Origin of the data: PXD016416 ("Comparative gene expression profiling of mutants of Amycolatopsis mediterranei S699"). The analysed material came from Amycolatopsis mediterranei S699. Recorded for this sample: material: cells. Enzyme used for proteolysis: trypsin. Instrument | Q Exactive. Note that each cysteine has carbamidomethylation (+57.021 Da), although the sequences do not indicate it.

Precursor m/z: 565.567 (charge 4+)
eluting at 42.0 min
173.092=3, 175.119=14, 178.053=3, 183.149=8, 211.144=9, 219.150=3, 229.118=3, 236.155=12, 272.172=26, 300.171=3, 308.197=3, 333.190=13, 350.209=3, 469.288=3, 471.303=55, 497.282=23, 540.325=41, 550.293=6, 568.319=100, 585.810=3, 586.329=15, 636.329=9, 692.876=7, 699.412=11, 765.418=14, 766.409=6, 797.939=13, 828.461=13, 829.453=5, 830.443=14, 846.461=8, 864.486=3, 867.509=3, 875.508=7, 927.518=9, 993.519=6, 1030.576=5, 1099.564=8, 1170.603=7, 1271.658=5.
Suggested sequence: RATPAAPPLLTAGDVELDPAKR
P(correct): 0.99
Mods: none | Formula: C99H167N29O31 | Theoretical neutral mass: 2258.2383 Da | Intensity explained: 82% | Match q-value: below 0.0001 | Species: Amycolatopsis mediterranei | Neutral mass: 2258.239 Da
Fragment ions: int AT = 173.09 | y1 = 175.12 | int PL-CO = 183.15 | int PL = 211.14 | int VE = 229.12 | y4²⁺ = 236.16 | int PPL = 308.20 | b7²⁺ = 333.19 | y6²⁺ = 350.21 | a5 = 469.29 | y4 = 471.30 | b5 = 497.28 | a6 = 540.33 | y10²⁺ = 550.29 | b6 = 568.32 | y11²⁺ = 585.81 | y5 = 586.33 | y12²⁺ = 636.33 | y13²⁺ = 692.88 | y6 = 699.41 | y15²⁺ = 797.94 | y7 = 828.46 | y16²⁺ = 846.46 | b9 = 875.51 | y8 = 927.52 | y10 = 1099.56 | y11 = 1170.60 | y12 = 1271.66